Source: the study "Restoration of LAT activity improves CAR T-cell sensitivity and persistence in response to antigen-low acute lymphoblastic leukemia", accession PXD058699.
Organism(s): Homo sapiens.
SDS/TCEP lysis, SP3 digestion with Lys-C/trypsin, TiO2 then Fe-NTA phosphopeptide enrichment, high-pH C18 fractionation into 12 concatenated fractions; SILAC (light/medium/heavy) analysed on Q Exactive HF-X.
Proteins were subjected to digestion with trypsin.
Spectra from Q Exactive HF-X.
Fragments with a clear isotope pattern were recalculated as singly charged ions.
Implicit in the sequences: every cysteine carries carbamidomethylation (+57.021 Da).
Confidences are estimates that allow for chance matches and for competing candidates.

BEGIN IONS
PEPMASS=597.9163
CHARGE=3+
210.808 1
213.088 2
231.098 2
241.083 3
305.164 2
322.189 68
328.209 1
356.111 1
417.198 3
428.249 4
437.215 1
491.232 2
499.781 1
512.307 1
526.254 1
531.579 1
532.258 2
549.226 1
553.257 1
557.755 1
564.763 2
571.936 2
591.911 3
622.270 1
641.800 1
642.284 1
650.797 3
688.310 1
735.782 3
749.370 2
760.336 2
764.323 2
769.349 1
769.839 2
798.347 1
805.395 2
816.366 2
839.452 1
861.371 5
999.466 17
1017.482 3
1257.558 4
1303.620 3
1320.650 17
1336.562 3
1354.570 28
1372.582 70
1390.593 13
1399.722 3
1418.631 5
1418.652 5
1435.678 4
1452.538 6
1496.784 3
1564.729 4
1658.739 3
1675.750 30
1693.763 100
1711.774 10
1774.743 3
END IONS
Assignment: EEDFRRPS(+79.97)EEDFR, probability 99%
Error: +0.5 ppm; Share of listed intensity explained: 49%; Bonds covered: 5 of 12; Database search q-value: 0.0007; Species: Homo sapiens; Measured neutral mass: 1790.727 Da
Ions assigned: a2 at 231.098, b2-H2O at 241.083, y2-NH3 at 305.164, y2 at 322.189, b3-H2O at 356.111, b6++ at 417.198, y3 at 437.215, b8++ at 549.226, b9-H3PO4++ at 564.763, parent-H2O+++ at 591.911, b11++ at 735.782, y6-H3PO4 at 764.323, b6-NH3 at 816.366, y7-H3PO4 at 861.371, b8-H3PO4 at 999.466, y8-H3PO4 at 1017.482, b10-H3PO4 at 1257.558, y10-H3PO4 at 1320.650, b11-H3PO4 at 1372.582, y10 at 1418.631, y11-H3PO4 at 1435.678, b11-H2O at 1452.538, y12-H3PO4 at 1564.729